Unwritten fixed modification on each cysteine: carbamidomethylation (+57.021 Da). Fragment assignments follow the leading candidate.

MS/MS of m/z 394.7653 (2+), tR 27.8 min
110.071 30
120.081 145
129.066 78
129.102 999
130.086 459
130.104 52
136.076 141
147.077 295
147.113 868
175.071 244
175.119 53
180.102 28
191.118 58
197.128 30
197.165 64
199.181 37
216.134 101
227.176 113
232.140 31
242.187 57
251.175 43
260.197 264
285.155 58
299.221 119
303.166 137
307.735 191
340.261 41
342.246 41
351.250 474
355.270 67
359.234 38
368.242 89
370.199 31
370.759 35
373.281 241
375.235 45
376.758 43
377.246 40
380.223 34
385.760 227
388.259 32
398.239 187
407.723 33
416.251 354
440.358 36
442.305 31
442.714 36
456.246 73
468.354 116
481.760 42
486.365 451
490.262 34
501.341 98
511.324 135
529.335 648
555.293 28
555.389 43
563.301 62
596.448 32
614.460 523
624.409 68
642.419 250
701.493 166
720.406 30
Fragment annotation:
147.113	y1 +K
260.197	y2 +I
373.281	y3 +L
486.365	y4 +I
614.460	y5 +K
307.735	y5²⁺
701.493	y6 +S
351.250	y6²⁺
175.071	b2 +SS
303.166	b3 +K
416.251	b4 +I
529.335	b5 +L
642.419	b6 +I
129.102	y1-H2O
130.086	y1-NH3
242.187	y2-H2O
355.270	y3-H2O
468.354	y4-H2O
299.221	y5-NH3²⁺
342.246	y6-H2O²⁺
285.155	b3-H2O
398.239	b4-H2O
511.324	b5-H2O
624.409	b6-H2O
147.077	a2
388.259	a4
501.341	a5
385.760	p-H2O²⁺
199.181	int(IL-CO)
216.134	int(SK)
227.176	int(IL)
340.261	int(ILI)
442.305	int(SKIL)
Peptide call: SSKILIK
Conf.: 99%
Monoisotopic mass: 787.5167 Da
Mass error: -0.9 ppm
Bond coverage: 6 of 6
Neutral mass: 787.516 Da

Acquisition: The sample: run type: standard. Ions fragmented via HCD. Sample: chemically synthesised peptides.